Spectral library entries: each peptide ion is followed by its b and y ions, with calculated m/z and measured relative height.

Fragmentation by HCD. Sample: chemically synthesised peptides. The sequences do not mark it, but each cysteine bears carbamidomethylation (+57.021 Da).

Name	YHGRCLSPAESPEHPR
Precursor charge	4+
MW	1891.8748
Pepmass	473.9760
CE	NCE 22
Ion m/z,norm. int.,ion
205.119,0.050,y3(2+)
272.172,0.232,y2
301.130,0.472,b2
318.167,0.560,y5(2+)
340.502,0.205,y9(3+)
361.683,0.554,y6(2+)
394.187,0.087,b6(2+)
409.231,0.248,y3
420.193,0.051,b11(3+)
437.703,0.669,b7(2+)
510.249,0.613,y9(2+)
521.748,0.196,b9(2+)
531.591,1.000,y14(3+)
538.273,0.071,y4
541.244,0.096,b14(3+)
553.765,0.155,y10(2+)
577.278,0.089,y15(3+)
586.269,0.708,b10(2+)
629.785,0.398,b11(2+)
635.326,0.375,y5
678.312,0.066,b12(2+)
722.358,0.080,y6
742.833,0.080,b13(2+)
874.399,0.077,b7
$$$$

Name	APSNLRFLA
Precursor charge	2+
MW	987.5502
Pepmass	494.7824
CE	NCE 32
Ion m/z,norm. int.,ion
169.097,0.134,b2
203.139,0.031,y2
256.129,0.027,b3
320.182,0.016,b6(2+)
350.207,0.005,y3
370.172,0.016,b4
393.716,0.043,b7(2+)
450.259,0.066,b8(2+)
459.264,0.714,y8(2+)
483.256,0.010,b5
506.309,0.100,y4
619.393,0.113,y5
639.357,0.036,b6
733.436,0.278,y6
786.426,0.060,b7
820.468,1.000,y7
899.510,0.019,b8
917.520,0.142,y8
$$$$

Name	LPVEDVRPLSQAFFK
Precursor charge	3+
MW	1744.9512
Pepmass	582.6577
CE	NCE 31
Ion m/z,norm. int.,ion
147.113,0.186,y1
211.144,0.165,b2
294.181,0.250,y2
310.213,0.024,b3
405.229,0.005,b7(2+)
439.255,0.017,b4
441.250,0.054,y3
453.756,0.007,b8(2+)
469.261,0.014,y8(2+)
512.287,0.041,y4
547.311,0.040,y9(2+)
553.814,0.003,b10(2+)
554.282,0.056,b5
596.846,1.000,y10(2+)
617.843,0.025,b11(2+)
640.345,0.012,y5
653.362,0.052,b12(2+)
654.359,0.191,y11(2+)
718.880,0.815,y12(2+)
726.896,0.007,b13(2+)
727.377,0.033,y6
768.414,0.790,y13(2+)
800.430,0.004,b14(2+)
809.452,0.014,b7
816.941,0.471,y14(2+)
840.461,0.006,y7
906.504,0.009,b8
937.514,0.066,y8
1019.588,0.006,b9
1093.615,0.009,y9
1106.620,0.002,b10
1305.716,0.006,b12
1307.711,0.009,y11
1436.753,0.005,y12
1452.785,0.003,b13
1535.822,0.002,y13
$$$$